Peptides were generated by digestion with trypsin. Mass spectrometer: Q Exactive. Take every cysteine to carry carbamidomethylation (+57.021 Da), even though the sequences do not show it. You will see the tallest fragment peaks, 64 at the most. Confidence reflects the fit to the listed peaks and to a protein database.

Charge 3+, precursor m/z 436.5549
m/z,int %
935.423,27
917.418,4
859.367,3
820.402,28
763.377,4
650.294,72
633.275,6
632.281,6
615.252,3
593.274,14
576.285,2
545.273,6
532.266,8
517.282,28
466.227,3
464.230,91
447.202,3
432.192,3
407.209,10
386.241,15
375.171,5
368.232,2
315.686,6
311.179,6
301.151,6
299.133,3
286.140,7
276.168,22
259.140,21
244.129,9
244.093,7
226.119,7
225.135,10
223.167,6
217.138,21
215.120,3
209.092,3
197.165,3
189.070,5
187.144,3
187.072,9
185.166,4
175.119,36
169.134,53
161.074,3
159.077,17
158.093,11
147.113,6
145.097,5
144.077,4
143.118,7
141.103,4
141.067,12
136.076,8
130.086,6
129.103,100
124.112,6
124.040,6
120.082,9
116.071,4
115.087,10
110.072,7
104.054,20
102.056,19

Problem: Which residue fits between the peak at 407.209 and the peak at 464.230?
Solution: The spacing comes out at 57.021. That corresponds to glycine (G), residue mass 57.021.

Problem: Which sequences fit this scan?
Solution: LMKDGIGEGMTR [near certain]

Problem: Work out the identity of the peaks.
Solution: y1 = 175.12, y2 = 276.17, y3 = 407.21, y4 = 464.23, y5 = 593.27, y6 = 650.29, y7 = 763.38, y8 = 820.40, y9 = 935.42, y10 2+ = 532.27, b5 = 545.27, y1-NH3 = 158.09, y2-NH3 = 259.14, y4-NH3 = 447.20, y6-H2O = 632.28, y6-NH3 = 633.28, y9-H2O = 917.42, a2 = 217.14, a5 = 517.28, int. GE-CO = 159.08, int. GM-CO = 161.07, int. GE = 187.07, int. GM = 189.07, int. GEG = 244.09, int. KD = 244.13, int. DGI = 286.14, int. KDG = 301.15, int. MKD = 375.17, int. MKDG = 432.19, immonium E = 102.06, immonium M = 104.05